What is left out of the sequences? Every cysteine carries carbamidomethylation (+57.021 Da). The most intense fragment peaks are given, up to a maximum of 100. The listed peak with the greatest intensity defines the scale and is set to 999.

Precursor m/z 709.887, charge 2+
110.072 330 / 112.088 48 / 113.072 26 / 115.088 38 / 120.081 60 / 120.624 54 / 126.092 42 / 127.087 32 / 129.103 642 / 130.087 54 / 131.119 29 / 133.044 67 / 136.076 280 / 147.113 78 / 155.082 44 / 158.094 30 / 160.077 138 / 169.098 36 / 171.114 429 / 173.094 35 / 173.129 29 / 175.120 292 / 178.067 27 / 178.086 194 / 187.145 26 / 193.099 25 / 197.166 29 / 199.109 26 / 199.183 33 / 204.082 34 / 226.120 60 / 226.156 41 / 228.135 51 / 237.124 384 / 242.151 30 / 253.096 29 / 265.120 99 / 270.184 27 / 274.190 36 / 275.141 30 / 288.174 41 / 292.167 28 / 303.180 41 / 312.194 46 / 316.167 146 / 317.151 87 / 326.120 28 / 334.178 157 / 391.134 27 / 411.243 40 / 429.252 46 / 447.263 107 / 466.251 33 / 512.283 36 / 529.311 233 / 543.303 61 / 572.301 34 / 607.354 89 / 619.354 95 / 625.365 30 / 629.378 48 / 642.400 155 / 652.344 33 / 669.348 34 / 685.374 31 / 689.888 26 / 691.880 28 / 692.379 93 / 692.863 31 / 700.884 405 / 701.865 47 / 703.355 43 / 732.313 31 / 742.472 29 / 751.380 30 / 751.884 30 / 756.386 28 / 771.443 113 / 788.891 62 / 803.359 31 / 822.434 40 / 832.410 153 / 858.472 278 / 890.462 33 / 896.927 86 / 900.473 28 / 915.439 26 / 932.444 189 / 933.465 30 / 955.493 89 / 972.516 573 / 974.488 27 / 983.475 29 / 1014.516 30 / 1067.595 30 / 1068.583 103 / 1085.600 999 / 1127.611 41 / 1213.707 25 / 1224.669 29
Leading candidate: (ac)-YKLNSELPKER [55%]
Measured neutral mass: 1417.759 Da
Ions assigned:
ion	m/z
y1	175.120
y4	529.311
y5	642.400
y6	771.443
y7	858.472
y8	972.516
y9	1085.600
y9(2+)	543.303
y10	1213.707
y10(2+)	607.354
b2	334.178
b3	447.263
b7	890.462
y1-17	158.094
y4-17	512.283
y5-17	625.365
y8-17	955.493
y9-18	1067.595
y9-17	1068.583
b2-18	316.167
b2-17	317.151
b3-18	429.252
a1	178.086
prec-18(2+)	700.884
internal-PK	226.156
internal-LN	228.135
imm. R-17	112.088
imm. Y	136.076

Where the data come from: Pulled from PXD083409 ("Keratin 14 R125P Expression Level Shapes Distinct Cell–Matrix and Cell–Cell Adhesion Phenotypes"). Sample from Homo sapiens. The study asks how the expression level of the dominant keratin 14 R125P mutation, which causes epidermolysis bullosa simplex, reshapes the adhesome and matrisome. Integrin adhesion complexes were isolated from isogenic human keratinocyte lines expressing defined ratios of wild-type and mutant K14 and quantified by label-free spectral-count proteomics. Protease for the digest: trypsin. Measured on Q Exactive HF.